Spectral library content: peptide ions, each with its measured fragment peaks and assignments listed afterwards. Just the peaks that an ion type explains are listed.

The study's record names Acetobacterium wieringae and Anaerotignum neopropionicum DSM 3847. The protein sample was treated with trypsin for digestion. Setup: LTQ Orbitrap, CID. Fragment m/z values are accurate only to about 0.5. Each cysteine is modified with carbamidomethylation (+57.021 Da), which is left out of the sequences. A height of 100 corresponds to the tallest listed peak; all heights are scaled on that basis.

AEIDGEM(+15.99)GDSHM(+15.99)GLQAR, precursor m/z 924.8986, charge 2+
374.29	13	y3+
691.56	24	y6+
701.76	13	y13-H2O++
710.81	100	y13++
768.37	14	y14++
824.91	39	y15++
828.55	14	y7+
915.39	51	y8+
916.03	32	parent-H2O++
1087.47	28	y10+
1158.37	19	b11+
1234.50	16	y11+
1305.28	10	b12+
1475.31	12	b14+
1603.61	6	b15+
How sure: 99%